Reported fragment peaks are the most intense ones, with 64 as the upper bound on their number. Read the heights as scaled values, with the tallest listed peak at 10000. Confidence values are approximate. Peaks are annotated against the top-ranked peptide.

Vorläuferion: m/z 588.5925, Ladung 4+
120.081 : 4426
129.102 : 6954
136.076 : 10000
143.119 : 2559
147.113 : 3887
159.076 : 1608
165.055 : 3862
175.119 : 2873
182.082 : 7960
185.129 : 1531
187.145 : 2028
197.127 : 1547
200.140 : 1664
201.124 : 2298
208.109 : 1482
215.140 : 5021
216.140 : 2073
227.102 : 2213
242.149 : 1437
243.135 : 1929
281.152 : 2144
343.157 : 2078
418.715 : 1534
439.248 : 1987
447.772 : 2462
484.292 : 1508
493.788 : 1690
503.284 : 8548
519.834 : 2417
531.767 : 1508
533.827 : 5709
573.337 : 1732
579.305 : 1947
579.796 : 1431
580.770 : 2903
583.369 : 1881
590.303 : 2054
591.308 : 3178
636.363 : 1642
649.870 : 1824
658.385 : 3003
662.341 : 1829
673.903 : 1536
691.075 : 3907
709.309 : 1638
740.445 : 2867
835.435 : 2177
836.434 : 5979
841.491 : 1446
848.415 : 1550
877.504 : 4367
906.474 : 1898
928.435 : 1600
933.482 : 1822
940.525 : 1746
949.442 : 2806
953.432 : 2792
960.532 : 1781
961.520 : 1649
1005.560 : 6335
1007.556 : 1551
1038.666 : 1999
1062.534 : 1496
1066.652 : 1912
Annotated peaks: y1 (182.082), y2 (281.152), y8 (940.525), y12(2+) (673.903), b6 (740.445), b7 (877.504), b7(2+) (439.248), b8 (1005.560), b8(2+) (503.284), b11(2+) (649.870), b18(3+) (691.075), Imm-Y (136.076)
Sequence: RPPIIYHQPPVIVHRPAVVY (confidence 85%); another sequence or form (confidence 15%)
Formula: C113H175N31O24
Error: -0.7 ppm
Bond coverage: 7 of 19
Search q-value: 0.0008
Neutral mass: 2350.341 Da
Residues whose order the peaks leave open: R1-Y6, P9-V11, V13-V18

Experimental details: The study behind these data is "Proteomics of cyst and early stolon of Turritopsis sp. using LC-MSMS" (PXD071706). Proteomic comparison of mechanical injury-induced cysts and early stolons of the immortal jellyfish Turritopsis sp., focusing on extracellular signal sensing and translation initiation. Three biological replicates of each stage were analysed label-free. Conditions of this sample: organism: Turritopsis sp; material: early stolon; treatment: mechanical injury. Proteolysis: trypsin. The peptide ions were fragmented by HCD; the mass spectrometer was LTQ Orbitrap.